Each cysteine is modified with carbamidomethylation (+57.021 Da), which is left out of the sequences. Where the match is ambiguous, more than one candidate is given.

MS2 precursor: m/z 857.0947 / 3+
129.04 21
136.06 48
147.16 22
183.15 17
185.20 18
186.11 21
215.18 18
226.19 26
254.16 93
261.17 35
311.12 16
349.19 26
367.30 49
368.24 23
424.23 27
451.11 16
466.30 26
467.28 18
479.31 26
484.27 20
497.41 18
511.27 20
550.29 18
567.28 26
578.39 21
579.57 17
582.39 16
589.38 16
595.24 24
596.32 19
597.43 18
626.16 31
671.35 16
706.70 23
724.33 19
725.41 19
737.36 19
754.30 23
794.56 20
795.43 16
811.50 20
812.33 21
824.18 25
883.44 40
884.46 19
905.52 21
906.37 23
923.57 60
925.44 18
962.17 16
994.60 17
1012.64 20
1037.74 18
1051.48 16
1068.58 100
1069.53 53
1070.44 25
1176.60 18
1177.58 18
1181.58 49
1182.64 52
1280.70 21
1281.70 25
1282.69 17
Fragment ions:
  147.16 y_1 +K
  261.17 y_3 +GG
  424.23 y_4 +Y
  511.27 y_5 +S
  626.16 y_6 +D
  754.30 y_7 +Q
  883.44 y_8 +E
  1068.58 y_10 +GQ
  1181.58 y_11 +L
  1280.70 y_12 +V
  824.18 y_15++ +PK[Formyl]I
  923.57 y_17++ +AQ
  1037.74 y_19++ +VE
  186.11 b_2 +QG
  349.19 b_3 +Y
  595.24 b_5 +FV
  724.33 b_6 +E
  1176.60 b_10
  737.36 y_7-NH3
  1051.48 y_10-NH3
  905.52 b_8-H2O
  567.28 a_5
  136.06 imm(Y)
  884.46 y_8 iso1
  1069.53 y_10 iso1
Leading candidate: QGYFVEAQPK[Formyl]IVLGQEQDSYGGK
Estimated confidence: fairly confident
Not ruled out: none
Modifications: formylation on K10
Formula: C115H173N29O38
Intensity explained: 46%
Bonds covered: 17 of 22
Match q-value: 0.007
Protein: Serum amyloid P-component (APCS, P02743)
Position in protein: 140-162
Protein's organism: Homo sapiens
Precursor neutral mass: 2568.262 Da

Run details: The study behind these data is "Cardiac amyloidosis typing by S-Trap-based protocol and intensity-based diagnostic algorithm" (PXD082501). Organism of origin: Homo sapiens. Conditions of this sample: material: endomyocardial biopsy, amyloid-rich microdissected area; clinical group: cardiac amyloidosis; extract: S-Trap tryptic digest. enzyme=trypsin. The instrument was Orbitrap Fusion, and the fragmentation method was HCD. Fragments were measured at unit resolution, so match them within 0.5 m/z.